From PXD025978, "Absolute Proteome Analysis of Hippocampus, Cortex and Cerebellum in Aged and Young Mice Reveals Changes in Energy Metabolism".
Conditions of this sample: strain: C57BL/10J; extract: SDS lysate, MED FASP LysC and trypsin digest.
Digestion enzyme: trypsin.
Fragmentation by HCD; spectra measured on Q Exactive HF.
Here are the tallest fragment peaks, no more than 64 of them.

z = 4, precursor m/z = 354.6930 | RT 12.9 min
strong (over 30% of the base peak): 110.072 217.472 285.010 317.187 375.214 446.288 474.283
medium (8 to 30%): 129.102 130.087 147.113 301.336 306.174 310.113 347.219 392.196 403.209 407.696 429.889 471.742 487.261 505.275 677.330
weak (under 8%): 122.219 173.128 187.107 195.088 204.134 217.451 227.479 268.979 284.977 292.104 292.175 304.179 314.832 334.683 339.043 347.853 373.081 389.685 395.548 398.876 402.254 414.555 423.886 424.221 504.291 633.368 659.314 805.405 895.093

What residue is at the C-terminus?
The residue is lysine (K).

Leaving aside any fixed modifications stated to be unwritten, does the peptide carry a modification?
None.

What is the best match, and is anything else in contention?
RFAVHGDTRATGK [very strong, 99%]

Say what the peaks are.
imm. H 110.07 | y(1)-H2O 129.10 | y(1)-NH3 130.09 | y(1) 147.11 | y(2)-NH3 187.11 | internal HG 195.09 | y(2) 204.13 | b(2) 304.18 | b(5)++ 306.17 | internal HGD 310.11 | y(9)+++ 314.83 | y(6)++ 317.19 | b(6)++ 334.68 | a(3) 347.22 | y(10)+++ 347.85 | b(3) 375.21 | b(7)++ 392.20 | y(8)++ 403.21 | b(12)+++ 423.89 | b(12)+++ iso1 424.22 | a(4) 446.29 | y(9)++ 471.74 | b(4) 474.28 | y(6) 633.37